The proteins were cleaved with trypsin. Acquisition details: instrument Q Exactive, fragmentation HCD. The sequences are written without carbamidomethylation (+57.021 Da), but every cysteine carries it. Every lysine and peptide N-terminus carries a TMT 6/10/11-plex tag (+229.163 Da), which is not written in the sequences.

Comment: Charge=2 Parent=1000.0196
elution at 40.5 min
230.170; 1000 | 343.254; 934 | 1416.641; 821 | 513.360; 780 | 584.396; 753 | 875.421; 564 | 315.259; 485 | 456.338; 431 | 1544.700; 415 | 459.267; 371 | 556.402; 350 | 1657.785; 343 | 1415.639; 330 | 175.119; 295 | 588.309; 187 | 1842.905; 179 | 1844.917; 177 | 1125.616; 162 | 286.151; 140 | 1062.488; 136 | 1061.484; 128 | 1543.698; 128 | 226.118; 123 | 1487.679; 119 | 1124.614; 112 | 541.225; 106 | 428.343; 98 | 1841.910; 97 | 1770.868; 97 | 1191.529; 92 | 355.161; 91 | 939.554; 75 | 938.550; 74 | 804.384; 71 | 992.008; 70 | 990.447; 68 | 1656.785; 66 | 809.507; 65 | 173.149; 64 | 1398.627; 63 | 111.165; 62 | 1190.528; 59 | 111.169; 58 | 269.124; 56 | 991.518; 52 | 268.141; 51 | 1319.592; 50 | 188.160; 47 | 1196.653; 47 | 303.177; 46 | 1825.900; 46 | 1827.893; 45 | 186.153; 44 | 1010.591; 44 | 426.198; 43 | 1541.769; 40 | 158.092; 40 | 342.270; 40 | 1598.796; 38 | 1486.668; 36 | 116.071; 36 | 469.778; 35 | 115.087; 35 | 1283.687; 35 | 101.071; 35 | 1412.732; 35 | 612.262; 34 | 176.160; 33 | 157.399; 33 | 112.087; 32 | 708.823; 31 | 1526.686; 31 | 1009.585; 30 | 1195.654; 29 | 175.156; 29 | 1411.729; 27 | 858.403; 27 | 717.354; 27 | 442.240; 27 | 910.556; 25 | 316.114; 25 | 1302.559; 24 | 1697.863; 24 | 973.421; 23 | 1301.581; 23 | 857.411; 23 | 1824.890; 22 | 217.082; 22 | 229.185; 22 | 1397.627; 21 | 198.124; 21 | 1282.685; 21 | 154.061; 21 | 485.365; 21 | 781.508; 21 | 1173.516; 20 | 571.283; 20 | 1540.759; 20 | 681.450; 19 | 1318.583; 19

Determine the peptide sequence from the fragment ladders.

Given a precursor m/z of 1000.0196 and a charge of 2+, the neutral mass equals 1998.025 Da.

Beginning at water plus a proton (19.018), read the y ions from the C-terminus:
y1 175.119: +156.101 = R
y2 303.177: +128.058 = Q
y(n) 459.267: +156.090 = a gap (could be R, or G + V, in either order)
y(n) 588.309: +129.042 = E
y(n) 717.354: +129.045 = E
y(n) 804.384: +87.030 = S
y(n) 875.421: +71.037 = A
y(n) 990.447: +115.026 = D
y(n) 1061.484: +71.037 = A
y(n) 1190.528: +129.044 = E
y(n) 1318.583: +128.055 = Q
y(n) 1415.639: +97.056 = P
y(n) 1486.668: +71.029 = A
y(n) 1543.698: +57.030 = G
y(n) 1656.785: +113.087 = L/I
Gap between the last y ion and the whole peptide (MH+): 342.25 = L/I with the terminal +229.16

Here is the b series, read from the N-terminus and starting from a proton (1.007):
b1 343.254: +342.247 = L/I with the terminal +229.16
b2 456.338: +113.084 = L/I
b3 513.360: +57.022 = G
b4 584.396: +71.036 = A
b5 681.450: +97.054 = P
b6 809.507: +128.057 = Q
b7 938.550: +129.043 = E
b8 1009.585: +71.035 = A
b9 1124.614: +115.029 = D
b10 1195.654: +71.040 = A
b11 1282.685: +87.031 = S
b12 1411.729: +129.044 = E
b13 1540.759: +129.030 = E

So far the sequence reads LLGAPQEADASEE[156.090 Da]QR, with masses in place of the unread parts. L stands for leucine or isoleucine, which have the same mass.

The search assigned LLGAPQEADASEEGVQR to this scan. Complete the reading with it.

- GV: calculated 156.090, observed 156.090
Calculated mass 1998.022 Da; observed 1998.025 Da.

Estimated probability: 99%
Peaks accounted for: 230.17: intact tag, 343.25: b1, 513.36: b3, 584.40: b4, 875.42: y8, 315.26: a1, 456.34: b2, 459.27: y4, 556.40: a4, 1415.64: y13, 175.12: y1, 588.31: y5, 286.15: y2-NH3, 1062.49: y10 iso1, 1061.48: y10, 1543.70: y15, 226.12: int. PQ, 1124.61: b9, 541.23: int. PQEAD, 428.34: a2, 355.16: int. PQE, 939.55: b7 iso1, 938.55: b7, 804.38: y7, 990.45: y9, 1656.79: y16, 809.51: b6, 1190.53: y11, 303.18: y2, 426.20: int. APQE, 158.09: y1-NH3, 1486.67: y14, 101.07: imm Q, 1412.73: b12 iso1, 612.26: int. PQEADA, 112.09: imm R-NH3, 1009.59: b8, 1195.65: b10, 1411.73: b12, 858.40: y8-NH3, 717.35: y6, 442.24: y4-NH3, 910.56: a7, 316.11: int. EAD, 973.42: y9-NH3, 857.41: y8-H2O, 217.08: int. SE, 1397.63: y13-H2O, 198.12: int. PQ-CO, 1282.69: b11, 485.37: a3, 781.51: a6, 571.28: y5-NH3, 1540.76: b13, 681.45: b5, 1318.58: y12